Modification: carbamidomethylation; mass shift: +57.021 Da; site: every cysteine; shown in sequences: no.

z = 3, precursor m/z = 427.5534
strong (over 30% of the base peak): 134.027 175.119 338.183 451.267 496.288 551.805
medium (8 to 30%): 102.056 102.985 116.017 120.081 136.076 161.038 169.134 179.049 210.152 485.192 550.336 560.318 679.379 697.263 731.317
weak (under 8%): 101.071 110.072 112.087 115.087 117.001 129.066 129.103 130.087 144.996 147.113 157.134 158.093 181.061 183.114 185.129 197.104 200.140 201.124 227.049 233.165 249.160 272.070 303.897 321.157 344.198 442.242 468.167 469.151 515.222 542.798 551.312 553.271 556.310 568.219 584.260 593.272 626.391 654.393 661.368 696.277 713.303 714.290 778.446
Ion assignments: y1 at 175.12 | y2 at 338.18 | y3 at 451.27 | y4 at 550.34 | y5 at 679.38 | y6 at 778.45 | y8++ at 496.29 | b6 at 731.32 | y1-NH3 at 158.09 | y2-NH3 at 321.16 | y5-H2O at 661.37 | y9-H2O++ at 551.81 | b2-H2O at 272.07 | b4-H2O at 485.19 | b5-H2O at 584.26 | b6-H2O at 713.30 | b6-NH3 at 714.29 | internal Q[+0.9840]GRV at 442.24 | immonium E at 102.06 | immonium R-NH3 at 112.09 | immonium Y at 136.08
Proposed sequence: CQ[+0.9840]GRVEVLYR (95%)
Elemental formula: C54H89N17O17S
Cleavages seen: 7 of 9
Species: Homo sapiens
Measured neutral mass: 1279.638 Da

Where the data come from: Taxon: Homo sapiens. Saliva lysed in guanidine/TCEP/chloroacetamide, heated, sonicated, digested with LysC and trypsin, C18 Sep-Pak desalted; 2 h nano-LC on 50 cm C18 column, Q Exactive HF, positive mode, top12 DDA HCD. Recorded for this sample: material: stimulated saliva; extract: LysC and trypsin digest; method: nano-LC C18 reversed phase, Q Exactive HF, top12 DDA HCD. The proteins underwent trypsin digestion. Peptides were fragmented with HCD.